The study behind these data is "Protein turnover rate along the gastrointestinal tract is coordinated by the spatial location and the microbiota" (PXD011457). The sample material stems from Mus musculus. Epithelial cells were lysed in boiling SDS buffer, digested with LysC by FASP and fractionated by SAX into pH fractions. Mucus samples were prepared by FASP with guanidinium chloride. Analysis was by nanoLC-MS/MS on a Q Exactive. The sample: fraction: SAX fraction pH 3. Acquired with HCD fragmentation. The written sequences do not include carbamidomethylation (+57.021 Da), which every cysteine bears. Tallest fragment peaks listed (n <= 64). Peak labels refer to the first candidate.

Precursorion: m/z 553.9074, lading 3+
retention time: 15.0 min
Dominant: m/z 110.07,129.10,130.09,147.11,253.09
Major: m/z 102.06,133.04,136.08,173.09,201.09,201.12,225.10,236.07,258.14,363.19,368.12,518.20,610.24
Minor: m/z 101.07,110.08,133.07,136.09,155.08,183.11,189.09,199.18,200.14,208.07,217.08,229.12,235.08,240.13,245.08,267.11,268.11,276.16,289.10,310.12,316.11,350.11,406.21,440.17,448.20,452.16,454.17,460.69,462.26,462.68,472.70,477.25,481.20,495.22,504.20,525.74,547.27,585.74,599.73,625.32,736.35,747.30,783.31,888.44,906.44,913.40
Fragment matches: 147.11 = y1, 276.16 = y2, 363.19 = y3, 462.26 = y4, 625.32 = y5, 913.40 = y7, 525.74 = y8++, 253.09 = b2, 368.12 = b3, 481.20 = b4, 610.24 = b5, 747.30 = b6, 454.17 = b7++, 518.20 = b8++, 599.73 = b9++, 129.10 = y1-H2O, 130.09 = y1-NH3, 258.14 = y2-H2O, 173.09 = y3-H2O++, 736.35 = y6-NH3, 448.20 = y7-H2O++, 235.08 = b2-H2O, 350.11 = b3-H2O, 225.10 = a2, 189.09 = int(SE-CO), 201.12 = int(DL-CO), 217.08 = int(SE), 229.12 = int(DL), 267.11 = int(EH), 289.10 = int(CQ), 452.16 = int(CQY), 495.22 = int(HDLE), 101.07 = immonium Q, 102.06 = immonium E, 110.07 = immonium H, 133.04 = immonium C(cam), 136.08 = immonium Y
Shortlist:
* DHDLEHCQYVSEK 0.99
PTMs: only the fixed ones | Calculated mass: 1658.6995 Da | Error: +0.5 ppm | Cleavages seen: 11 of 12 | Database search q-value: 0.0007 | Source protein: Fructose-bisphosphate aldolase B (Aldob, Q91Y97) | Observed mass: 1658.700 Da | Termini: one end was not made by the enzyme | Residues whose order the peaks leave open: D1-H2